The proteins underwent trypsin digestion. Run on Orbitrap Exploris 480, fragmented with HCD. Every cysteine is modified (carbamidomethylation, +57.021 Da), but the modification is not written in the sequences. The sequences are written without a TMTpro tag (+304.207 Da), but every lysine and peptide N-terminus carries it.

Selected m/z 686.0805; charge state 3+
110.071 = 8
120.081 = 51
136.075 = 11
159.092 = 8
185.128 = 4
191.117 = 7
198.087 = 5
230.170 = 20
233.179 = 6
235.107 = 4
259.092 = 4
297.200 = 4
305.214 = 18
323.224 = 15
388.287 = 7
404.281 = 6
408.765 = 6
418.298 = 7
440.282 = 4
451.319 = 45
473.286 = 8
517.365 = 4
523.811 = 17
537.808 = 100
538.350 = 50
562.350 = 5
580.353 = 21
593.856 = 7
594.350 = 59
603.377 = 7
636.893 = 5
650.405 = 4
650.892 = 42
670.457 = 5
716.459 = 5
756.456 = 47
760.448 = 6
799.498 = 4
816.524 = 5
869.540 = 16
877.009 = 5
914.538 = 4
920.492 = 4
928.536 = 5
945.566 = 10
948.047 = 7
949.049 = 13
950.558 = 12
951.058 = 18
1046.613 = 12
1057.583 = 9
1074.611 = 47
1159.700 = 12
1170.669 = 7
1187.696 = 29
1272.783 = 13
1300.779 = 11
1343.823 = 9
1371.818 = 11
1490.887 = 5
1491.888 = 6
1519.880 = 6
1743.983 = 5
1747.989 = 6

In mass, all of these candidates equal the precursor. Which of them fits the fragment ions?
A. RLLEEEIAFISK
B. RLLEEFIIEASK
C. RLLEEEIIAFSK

C, namely RLLEEEIIAFSK. Matched fragment ions of the b and y series: 11 for A, 6 for B and 15 for C.

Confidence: 99%
Marked peaks: {"451.32": "y1", "538.35": "y2", "756.46": "y4", "869.54": "y5", "816.52": "b4", "408.77": "b4++", "945.57": "b5", "473.29": "b5++", "1074.61": "b6", "537.81": "b6++", "1187.70": "b7", "594.35": "b7++", "1300.78": "b8", "650.89": "b8++", "1371.82": "b9", "670.46": "b3-NH3", "799.50": "b4-NH3", "928.54": "b5-NH3", "1057.58": "b6-NH3", "1170.67": "b7-NH3", "1046.61": "a6", "1159.70": "a7", "1272.78": "a8", "1343.82": "a9", "185.13": "int. IA", "235.11": "int. FS", "259.09": "int. EE", "120.08": "immonium F", "305.21": "whole tag"}